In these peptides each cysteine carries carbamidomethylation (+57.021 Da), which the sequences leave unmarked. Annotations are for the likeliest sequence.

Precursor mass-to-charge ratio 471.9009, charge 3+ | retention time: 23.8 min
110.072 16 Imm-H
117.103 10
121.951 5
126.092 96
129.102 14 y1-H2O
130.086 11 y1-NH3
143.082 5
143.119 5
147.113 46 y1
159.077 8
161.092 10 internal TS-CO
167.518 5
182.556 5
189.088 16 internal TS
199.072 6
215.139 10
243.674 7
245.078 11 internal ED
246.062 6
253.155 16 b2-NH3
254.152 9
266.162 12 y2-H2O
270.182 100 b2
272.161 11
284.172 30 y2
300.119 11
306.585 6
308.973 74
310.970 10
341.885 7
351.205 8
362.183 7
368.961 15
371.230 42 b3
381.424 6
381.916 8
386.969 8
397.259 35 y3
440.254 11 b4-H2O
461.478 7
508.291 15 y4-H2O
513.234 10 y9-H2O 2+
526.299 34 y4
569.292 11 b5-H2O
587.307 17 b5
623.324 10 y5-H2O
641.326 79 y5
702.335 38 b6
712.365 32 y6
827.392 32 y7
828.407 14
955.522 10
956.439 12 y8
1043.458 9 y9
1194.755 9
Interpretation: [+42.0106]-VKTSEDADELHK, high, 99%
Modifications: acetylation on the N-terminus
Calculated mass: 1412.6783 Da
Matched intensity: 63%
Bond coverage: 10 of 11
From protein: Nuclear pore complex protein Nup50 (NUP50, Q9UKX7)

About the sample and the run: Origin (species): Homo sapiens. The peptides result from digestion with trypsin. Dissociation method: HCD.